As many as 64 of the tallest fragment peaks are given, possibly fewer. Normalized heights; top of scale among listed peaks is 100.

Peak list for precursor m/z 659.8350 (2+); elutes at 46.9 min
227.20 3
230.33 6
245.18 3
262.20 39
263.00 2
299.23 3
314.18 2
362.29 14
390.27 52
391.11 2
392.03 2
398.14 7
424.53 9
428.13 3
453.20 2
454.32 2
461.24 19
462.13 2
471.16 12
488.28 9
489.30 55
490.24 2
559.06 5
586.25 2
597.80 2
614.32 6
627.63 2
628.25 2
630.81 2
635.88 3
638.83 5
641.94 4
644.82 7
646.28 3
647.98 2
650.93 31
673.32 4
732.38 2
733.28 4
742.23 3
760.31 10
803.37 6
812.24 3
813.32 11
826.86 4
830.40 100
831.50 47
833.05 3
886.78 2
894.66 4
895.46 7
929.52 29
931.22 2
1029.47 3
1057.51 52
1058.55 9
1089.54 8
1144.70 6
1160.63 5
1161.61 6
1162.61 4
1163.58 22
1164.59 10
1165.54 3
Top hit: (tmt)-C(cam)VPSSAPESR, 0.99
Chemical formula: C51[13C]4H92N15[15N]O19S | Calculated mass: 1317.6550 Da | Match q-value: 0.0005 | Measured neutral mass: 1317.655 Da
Fragment annotation:
mz,ion
245.18,y2-NH3
262.20,y2
362.29,a1
390.27,b1
461.24,a2
471.16,y4-NH3 or b2-H2O
488.28,y4
489.30,b2
490.24,b2 iso1
586.25,b3
646.28,y6
650.93,precursor-H2O^2
673.32,b4
760.31,b5
813.32,y8-NH3 or b6-H2O
830.40,y8
929.52,y9
1057.51,b8
1058.55,b8 iso1
1144.70,b9

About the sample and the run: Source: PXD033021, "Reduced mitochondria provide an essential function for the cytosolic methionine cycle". The sample is from Paratrimastix pyriformis. Conditions of this sample: material: cells; tmt channels: differential centrifugation subcellular fractions (LOPIT). For digestion, trypsin was used. The mass spectrometer used was Orbitrap Fusion, with CID as the fragmentation method. Fragment masses are of low resolution, good to about 0.5 m/z.